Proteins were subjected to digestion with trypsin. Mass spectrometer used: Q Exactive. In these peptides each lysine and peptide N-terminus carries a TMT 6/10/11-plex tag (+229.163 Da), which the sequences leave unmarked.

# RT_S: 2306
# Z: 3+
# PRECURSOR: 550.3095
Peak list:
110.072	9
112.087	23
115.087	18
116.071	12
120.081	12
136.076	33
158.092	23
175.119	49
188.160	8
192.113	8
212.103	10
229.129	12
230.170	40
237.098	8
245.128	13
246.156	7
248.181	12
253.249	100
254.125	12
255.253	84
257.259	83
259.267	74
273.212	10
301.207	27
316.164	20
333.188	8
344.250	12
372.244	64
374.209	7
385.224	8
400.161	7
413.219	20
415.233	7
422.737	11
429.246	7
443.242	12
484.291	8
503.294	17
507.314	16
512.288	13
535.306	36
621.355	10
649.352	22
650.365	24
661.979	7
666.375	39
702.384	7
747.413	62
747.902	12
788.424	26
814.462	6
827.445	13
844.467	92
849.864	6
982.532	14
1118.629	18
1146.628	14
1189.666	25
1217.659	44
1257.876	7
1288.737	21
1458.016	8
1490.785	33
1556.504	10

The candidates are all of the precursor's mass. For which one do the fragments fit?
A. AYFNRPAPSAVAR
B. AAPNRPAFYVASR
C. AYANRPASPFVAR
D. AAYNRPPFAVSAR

Choice D (AAYNRPPFAVSAR). Count the b and y ions that match: 6 for A, 5 for B, 10 for C and 16 for D.

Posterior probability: 99%
Annotated peaks:
- 112.087: Imm-R-NH3
- 120.081: Imm-F
- 136.076: Imm-Y
- 158.092: y(1)-NH3
- 175.119: y(1)
- 229.129: y(2)-NH3
- 230.170: tag ion
- 245.128: int. PF
- 246.156: y(2)
- 273.212: a(1)
- 301.207: b(1)
- 316.164: y(3)-NH3
- 333.188: y(3)
- 344.250: a(2)
- 372.244: b(2)
- 374.209: y(7)²⁺
- 413.219: int. PPFA
- 415.233: y(4)-NH3
- 422.737: y(8)²⁺
- 443.242: b(6)-NH3²⁺
- 503.294: y(5)
- 507.314: a(3)
- 512.288: int. PPFAV
- 535.306: b(3)
- 621.355: a(4)
- 649.352: b(4)
- 650.365: y(6)
- 702.384: b(11)²⁺
- 747.413: y(7)
- 788.424: b(5)-NH3
- 827.445: y(8)-NH3
- 844.467: y(8)
- 982.532: b(7)-NH3
- 1118.629: a(8)
- 1146.628: b(8)
- 1189.666: a(9)
- 1217.659: b(9)